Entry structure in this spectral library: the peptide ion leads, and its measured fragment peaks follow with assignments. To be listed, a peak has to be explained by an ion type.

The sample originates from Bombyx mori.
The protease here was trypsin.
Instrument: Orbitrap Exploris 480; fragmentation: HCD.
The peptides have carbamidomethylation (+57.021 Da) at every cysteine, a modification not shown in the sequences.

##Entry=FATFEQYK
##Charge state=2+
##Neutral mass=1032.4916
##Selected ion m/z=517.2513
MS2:
120.081;999 <Imm-F>,
129.103;241 <y1-H2O>,
130.087;105 <y1-NH3>,
136.076;173 <Imm-Y>,
147.113;205 <y1>,
191.118;212 <a2>,
219.114;114 <b2>,
302.152;39 <b3-H2O>,
310.177;83 <y2>,
438.235;48 <y3>,
508.741;42 <precursor-NH3^2>,
549.269;53 <y4-H2O>,
567.278;87 <y4>,
714.349;107 <y5>,
815.399;164 <y6>,
886.434;83 <y7>
Est. probability: 0.90

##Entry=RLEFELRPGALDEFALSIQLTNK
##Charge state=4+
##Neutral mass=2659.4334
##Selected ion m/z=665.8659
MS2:
201.124;92 <int(LS)>,
226.119;45 <int(PGA)>,
242.150;79 <int(IQ)>,
244.130;45 <y2-NH3>,
261.157;119 <y2>,
329.182;73 <int(SIQ)>,
362.204;170 <y3>,
475.289;163 <y4>,
585.330;116 <b10^2>,
586.324;129 <y5-NH3>,
603.347;211 <y5>,
641.867;78 <b11^2>,
675.352;46 <b5>,
699.383;517 <b12^2>,
716.434;181 <y6>,
763.905;999 <b13^2>,
786.442;33 <y7-NH3>,
803.465;468 <y7>,
837.438;498 <b14^2>,
858.960;310 <y16^2>,
872.959;595 <b15^2>,
916.545;203 <y8>,
929.499;84 <b16^2>,
930.002;107 <b16^2 iso1>,
964.009;111 <b17-H2O^2>,
964.512;162 <b17-NH3^2>,
973.017;77 <b17^2>,
973.523;113 <b17^2 iso1>,
987.591;74 <y9>
Est. probability: 0.99

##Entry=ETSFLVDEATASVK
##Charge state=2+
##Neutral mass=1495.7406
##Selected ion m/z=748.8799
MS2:
203.103;166 <a2>,
207.113;254 <int(SF-CO)>,
213.087;209 <b2-H2O>,
231.097;148 <b2>,
233.164;130 <int(FL-CO)>,
235.107;218 <int(SF)>,
261.159;90 <int(FL)>,
300.120;371 <b3-H2O>,
318.133;145 <b3>,
333.214;198 <y3>,
348.194;116 <int(SFL)>,
404.250;182 <y4>,
447.189;314 <b4-H2O>,
505.300;152 <y5>,
560.272;116 <b5-H2O>,
576.342;154 <y6>,
705.382;234 <y7>,
820.406;863 <y8>,
919.476;999 <y9>,
1032.560;499 <y10>,
1179.625;139 <y11>,
1266.665;155 <y12>
Est. probability: 0.99

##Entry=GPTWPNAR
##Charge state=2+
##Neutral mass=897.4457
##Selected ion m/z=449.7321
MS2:
112.087;55 <Imm-R-NH3>,
127.087;340 <a2>,
155.082;261 <b2>,
158.093;52 <y1-NH3>,
159.092;211 <Imm-W>,
175.119;430 <y1>,
228.135;51 <a3>,
229.128;51 <y4^2>,
238.119;68 <b3-H2O>,
256.130;160 <b3>,
440.227;99 <y4-NH3>,
457.253;999 <y4>,
643.333;304 <y5>,
744.381;331 <y6>
Est. probability: 0.95

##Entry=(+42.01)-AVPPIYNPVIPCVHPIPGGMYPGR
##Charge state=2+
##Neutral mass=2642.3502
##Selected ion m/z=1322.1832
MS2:
183.150;86 <int(PI-CO)>,
197.129;64 <int(VP)>,
211.146;48 <int(PI)>,
213.124;76 <b2>,
308.198;330 <int(PPI)>,
310.177;142 <b3>,
311.175;44 <int(NPV)>,
329.195;67 <y3>,
471.262;270 <int(PPIY)>,
520.317;82 <b5>,
585.305;488 <int(PPIYN)>,
683.383;50 <b6>,
684.378;65 <int(PIYNPV)>,
704.355;42 <int(PCVHPI)>,
769.378;140 <y14^2>,
834.395;395 <y8>,
923.977;109 <y17^2>,
1044.534;396 <y10>,
1181.594;187 <y11>,
1207.621;67 <y22-NH3^2>,
1216.128;663 <y22^2>,
1520.717;54 <y14-NH3>,
1537.746;999 <y14>,
1650.823;132 <y15>,
1749.896;48 <y16>,
1809.967;51 <b16>,
1846.954;448 <y17>,
1960.998;189 <y18>,
2334.191;130 <y21>
Est. probability: 0.99